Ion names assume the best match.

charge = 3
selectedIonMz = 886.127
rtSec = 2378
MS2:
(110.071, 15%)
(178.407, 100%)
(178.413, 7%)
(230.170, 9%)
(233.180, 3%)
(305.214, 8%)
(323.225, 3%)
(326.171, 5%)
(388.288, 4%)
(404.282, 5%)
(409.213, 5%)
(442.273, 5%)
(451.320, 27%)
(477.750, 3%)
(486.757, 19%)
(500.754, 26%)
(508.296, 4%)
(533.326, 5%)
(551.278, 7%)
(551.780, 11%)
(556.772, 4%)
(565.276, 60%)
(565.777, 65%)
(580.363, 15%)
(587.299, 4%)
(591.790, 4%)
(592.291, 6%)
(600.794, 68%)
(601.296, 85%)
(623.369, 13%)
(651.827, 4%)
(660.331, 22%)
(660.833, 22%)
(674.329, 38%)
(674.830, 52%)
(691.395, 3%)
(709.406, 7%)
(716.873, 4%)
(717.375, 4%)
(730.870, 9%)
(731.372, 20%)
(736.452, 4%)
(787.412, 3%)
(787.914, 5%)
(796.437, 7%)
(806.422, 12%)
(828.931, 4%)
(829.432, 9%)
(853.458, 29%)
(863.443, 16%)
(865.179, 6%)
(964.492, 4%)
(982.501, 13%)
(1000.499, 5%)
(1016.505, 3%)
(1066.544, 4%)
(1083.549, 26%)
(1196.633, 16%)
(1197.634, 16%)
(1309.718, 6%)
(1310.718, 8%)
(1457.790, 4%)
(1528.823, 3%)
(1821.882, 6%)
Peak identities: y1 +K[+304.2071] (451.320), y2 +E (580.363), y3 +E (709.406), y4 +S (796.437), y5 +G (853.458), y6 +E (982.501), y7 +T (1083.549), y8 +L (1196.633), y9 +L (1309.718), y12^2+ +EAF (828.931), b1 +[+304.2071]-V (404.282), b2 +E (533.326), b4 +GT (691.395), b5 +D (806.422), b6 +G (863.443), b7 +H (1000.499), b7^2+ (500.754), b8^2+ +E (565.276), b9^2+ +A (600.794), b10^2+ +F (674.329), b11^2+ +L (730.870), b12^2+ +L (787.412), y6-H2O (964.492), b9-H2O^2+ (591.790), H immonium (110.071), cleaved tag (305.214), b8^2+ 13C (565.777), b9-H2O^2+ 13C (592.291), b9^2+ 13C (601.296), b10^2+ 13C (674.830), b12^2+ 13C (787.914), y8 13C (1197.634), y9 13C (1310.718)
Peptide: [+304.2071]-VEGTDGHEAFLLTEGSEEK[+304.2071]
Certainty: very high
Modified residues: a TMTpro tag on the N-terminus and a TMTpro tag on K19
Cleavages seen: 17 of 18
Species: Homo sapiens
Measured neutral mass: 2655.359 Da
Order not shown by the fragments: G3-T4

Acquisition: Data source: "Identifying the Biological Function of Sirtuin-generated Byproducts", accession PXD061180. The biological source of the sample is Homo sapiens. Experimental condition: strain: HCT116; material: cell lysate; extract: soluble fraction after 48-58 °C heat gradient; multiplexed treatments: water control, O-acetyl-ADP-ribose, ADP-ribose, nicotinamide, NAD, AMP (1 mM each). Digestion: trypsin. Instrument and fragmentation method: Orbitrap Fusion Lumos, HCD.